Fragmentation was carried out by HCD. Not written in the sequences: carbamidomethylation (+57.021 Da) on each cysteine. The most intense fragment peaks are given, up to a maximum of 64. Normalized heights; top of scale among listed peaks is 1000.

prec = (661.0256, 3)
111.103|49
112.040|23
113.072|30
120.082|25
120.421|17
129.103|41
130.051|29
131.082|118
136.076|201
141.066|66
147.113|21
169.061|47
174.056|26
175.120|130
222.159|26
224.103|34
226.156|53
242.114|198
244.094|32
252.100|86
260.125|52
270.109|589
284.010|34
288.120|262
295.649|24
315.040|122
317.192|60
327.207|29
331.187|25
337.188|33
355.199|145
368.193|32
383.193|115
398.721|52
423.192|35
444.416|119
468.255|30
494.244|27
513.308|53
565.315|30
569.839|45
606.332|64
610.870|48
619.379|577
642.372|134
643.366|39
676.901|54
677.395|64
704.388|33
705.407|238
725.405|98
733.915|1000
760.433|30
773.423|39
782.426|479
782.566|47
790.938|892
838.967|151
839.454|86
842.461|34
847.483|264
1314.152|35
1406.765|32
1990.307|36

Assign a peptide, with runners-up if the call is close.
[Acetyl]-SGTLNGGDVINLRPNKQR - 99%

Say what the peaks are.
{"130.051": "b1", "169.061": "b2-H2O", "175.120": "y1", "260.125": "a3", "270.109": "b3-H2O", "288.120": "b3", "327.207": "VIN internal", "383.193": "b4-H2O", "468.255": "PNKQ internal", "513.308": "y8++", "569.839": "y9++", "610.870": "y10-NH3++", "619.379": "y10++", "642.372": "y5", "676.901": "y11++", "705.407": "y12++", "725.405": "y13-NH3++", "733.915": "y13++", "782.426": "y14-NH3++", "790.938": "y14++", "838.967": "y15-NH3++", "847.483": "y15++"}

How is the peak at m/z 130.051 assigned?
m/z 130.051 is labelled b1, which refers to the first residue (S), charge 1+.